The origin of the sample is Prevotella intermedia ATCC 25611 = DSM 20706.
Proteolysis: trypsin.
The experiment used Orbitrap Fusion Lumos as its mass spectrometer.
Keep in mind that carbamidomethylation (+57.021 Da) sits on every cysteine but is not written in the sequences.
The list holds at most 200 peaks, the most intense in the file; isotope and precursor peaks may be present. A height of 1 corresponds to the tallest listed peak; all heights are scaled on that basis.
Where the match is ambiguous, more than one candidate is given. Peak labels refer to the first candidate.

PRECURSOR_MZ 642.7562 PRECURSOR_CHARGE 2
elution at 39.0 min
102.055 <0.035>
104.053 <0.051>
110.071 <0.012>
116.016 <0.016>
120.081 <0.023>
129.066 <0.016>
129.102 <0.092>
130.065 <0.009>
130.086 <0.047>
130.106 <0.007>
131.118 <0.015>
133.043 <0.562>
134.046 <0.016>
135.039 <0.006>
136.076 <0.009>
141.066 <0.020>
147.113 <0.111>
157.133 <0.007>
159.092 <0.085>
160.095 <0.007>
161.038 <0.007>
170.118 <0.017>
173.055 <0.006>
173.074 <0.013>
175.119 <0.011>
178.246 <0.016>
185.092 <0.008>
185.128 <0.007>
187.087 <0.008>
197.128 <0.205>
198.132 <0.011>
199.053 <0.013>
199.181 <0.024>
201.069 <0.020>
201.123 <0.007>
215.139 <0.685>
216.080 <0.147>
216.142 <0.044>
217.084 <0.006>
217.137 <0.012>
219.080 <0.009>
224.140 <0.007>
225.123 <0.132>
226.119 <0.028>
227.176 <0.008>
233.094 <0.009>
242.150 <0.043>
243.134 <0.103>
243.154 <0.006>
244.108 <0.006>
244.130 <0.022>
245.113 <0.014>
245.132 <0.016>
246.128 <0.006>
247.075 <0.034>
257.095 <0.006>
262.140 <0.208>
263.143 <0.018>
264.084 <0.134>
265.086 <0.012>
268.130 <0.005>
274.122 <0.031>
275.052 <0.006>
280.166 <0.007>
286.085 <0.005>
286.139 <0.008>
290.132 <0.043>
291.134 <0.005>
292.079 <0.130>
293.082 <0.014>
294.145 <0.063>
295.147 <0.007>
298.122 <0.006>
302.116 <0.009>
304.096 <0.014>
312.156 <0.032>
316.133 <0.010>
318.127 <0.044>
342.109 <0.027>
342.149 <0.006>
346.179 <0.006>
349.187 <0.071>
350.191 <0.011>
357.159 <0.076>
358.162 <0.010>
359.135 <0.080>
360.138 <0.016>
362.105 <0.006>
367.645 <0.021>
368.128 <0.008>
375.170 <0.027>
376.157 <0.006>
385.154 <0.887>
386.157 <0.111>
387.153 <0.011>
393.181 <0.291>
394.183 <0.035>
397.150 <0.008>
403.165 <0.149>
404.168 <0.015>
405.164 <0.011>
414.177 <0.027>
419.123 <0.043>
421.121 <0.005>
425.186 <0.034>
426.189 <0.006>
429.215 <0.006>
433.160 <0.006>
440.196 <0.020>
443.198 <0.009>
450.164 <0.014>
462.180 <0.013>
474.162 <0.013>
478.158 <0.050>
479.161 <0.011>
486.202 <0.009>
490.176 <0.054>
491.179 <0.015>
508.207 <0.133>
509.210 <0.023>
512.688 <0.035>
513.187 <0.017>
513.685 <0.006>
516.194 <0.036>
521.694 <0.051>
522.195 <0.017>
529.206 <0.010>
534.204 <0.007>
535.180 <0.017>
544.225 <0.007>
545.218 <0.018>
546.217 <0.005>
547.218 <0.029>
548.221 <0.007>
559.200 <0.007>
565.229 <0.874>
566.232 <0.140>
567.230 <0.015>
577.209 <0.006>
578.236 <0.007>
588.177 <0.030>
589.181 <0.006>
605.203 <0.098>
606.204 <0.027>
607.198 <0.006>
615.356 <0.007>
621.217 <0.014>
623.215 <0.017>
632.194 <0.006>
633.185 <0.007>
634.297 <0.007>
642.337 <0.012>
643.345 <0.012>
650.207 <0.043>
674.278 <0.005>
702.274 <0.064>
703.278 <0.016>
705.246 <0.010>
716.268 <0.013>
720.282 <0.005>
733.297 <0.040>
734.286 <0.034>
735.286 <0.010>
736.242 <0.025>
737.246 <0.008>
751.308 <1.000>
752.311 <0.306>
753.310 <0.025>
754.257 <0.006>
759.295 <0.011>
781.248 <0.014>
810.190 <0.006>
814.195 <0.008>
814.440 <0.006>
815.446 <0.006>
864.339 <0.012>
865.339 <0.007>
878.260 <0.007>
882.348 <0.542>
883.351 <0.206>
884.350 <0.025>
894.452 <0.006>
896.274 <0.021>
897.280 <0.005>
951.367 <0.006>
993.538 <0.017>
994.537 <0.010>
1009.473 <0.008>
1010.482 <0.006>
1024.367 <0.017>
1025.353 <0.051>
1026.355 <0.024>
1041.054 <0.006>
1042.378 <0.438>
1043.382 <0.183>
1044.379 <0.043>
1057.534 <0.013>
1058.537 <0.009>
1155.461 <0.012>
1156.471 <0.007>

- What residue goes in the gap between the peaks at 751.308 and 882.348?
  The separation is 131.040, consistent with methionine (M) at residue mass 131.040.

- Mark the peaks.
  147.113	y1 +K
262.140	y2 +D
393.181	y3 +M
508.207	y4 +D
565.229	y5 +G
751.308	y6 +W
376.157	y6^2
882.348	y7 +M
1042.378	y8 +C
521.694	y8^2
1155.461	y9 +L
578.236	y9^2
243.134	b2 +EL
403.165	b3 +C
534.204	b4 +M
720.282	b5 +W
129.102	y1-18
130.086	y1-17
244.130	y2-18
245.113	y2-17
547.218	y5-18
733.297	y6-18
734.286	y6-17
367.645	y6-17^2
864.339	y7-18
1024.367	y8-18
1025.353	y8-17
512.688	y8-18^2
225.123	b2-18
385.154	b3-18
516.194	b4-18
702.274	b5-18
759.295	b6-18
102.055	a1
215.139	a2
375.170	a3
173.055	int(GD)
219.080	int(DM-28)
244.108	int(WG)
246.128	int(LC-28)
247.075	int(DM)
264.084	int(CM-28)
274.122	int(LC)
290.132	int(MW-28)
292.079	int(CM)
304.096	int(GDM)
318.127	int(MW)
359.135	int(WGD)
362.105	int(DMD)
405.164	int(LCM)
419.123	int(GDMD)
478.158	int(CMW)
490.176	int(MWGD)
535.180	int(CMWG)
104.053	immonium M
133.043	immonium C(cam)
159.092	immonium W
130.106	y1-18 M+1
134.046	immonium C(cam) M+1
160.095	immonium W M+1
216.142	a2 M+1
263.143	y2 M+1
265.086	int(CM-28) M+1
291.134	int(MW-28) M+1
293.082	int(CM) M+1
360.138	int(WGD) M+1
386.157	b3-18 M+1
394.183	y3 M+1
404.168	b3 M+1
479.161	int(CMW) M+1
491.179	int(MWGD) M+1
509.210	y4 M+1
513.187	y8-18^2 M+1
513.685	y8-18^2 M+2
522.195	y8^2 M+1
548.221	y5-18 M+1
566.232	y5 M+1
567.230	y5 M+2
703.278	b5-18 M+1
735.286	y6-17 M+1
752.311	y6 M+1
753.310	y6 M+2
865.339	y7-18 M+1
883.351	y7 M+1
884.350	y7 M+2
1026.355	y8-17 M+1
1043.382	y8 M+1
1044.379	y8 M+2
1156.471	y9 M+1

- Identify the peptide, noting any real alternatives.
  ELCMWGDMDK
Estimated confidence: firm

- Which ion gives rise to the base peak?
  m/z: 751.308 | Ion: y6 | Description: the last 6 residues (WGDMDK), charge 1+